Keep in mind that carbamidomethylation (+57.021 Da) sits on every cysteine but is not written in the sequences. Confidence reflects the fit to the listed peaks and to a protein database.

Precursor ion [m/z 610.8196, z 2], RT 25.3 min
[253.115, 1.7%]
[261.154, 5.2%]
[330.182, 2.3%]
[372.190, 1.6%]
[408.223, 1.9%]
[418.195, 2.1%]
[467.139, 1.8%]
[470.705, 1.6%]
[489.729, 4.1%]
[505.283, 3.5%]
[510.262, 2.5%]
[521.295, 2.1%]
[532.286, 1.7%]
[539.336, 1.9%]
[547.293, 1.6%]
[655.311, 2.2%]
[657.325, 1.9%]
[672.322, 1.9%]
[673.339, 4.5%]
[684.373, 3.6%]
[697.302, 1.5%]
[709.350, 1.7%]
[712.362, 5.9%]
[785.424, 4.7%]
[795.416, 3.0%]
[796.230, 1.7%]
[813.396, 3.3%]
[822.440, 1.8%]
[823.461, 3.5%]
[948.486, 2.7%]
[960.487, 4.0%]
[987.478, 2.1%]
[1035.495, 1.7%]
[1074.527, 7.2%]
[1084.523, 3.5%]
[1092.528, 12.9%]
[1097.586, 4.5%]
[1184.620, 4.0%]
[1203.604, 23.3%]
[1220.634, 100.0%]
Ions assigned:
261.15 y(2)
408.22 y(3)
532.29 b(5)-NH3
655.31 y(5)-NH3
672.32 y(5)
684.37 a(6)
712.36 b(6)
785.42 y(6)
795.42 b(7)-H2O
948.49 y(7)
960.49 b(8)
1035.50 y(8)
1074.53 b(9)
1092.53 y(9)
Sequence: KGSYLYTFNK
P(correct): 99%
Elemental formula: C58H85N13O16
Calculated mass: 1219.6237 Da
Intensity explained: 24%
Bonds covered: 9 of 9
Neutral mass: 1219.625 Da

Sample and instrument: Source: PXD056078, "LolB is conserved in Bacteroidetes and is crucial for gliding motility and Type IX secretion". Derived from Flavobacterium johnsoniae. The peptides result from digestion with trypsin. The spectra were recorded on timsTOF Pro.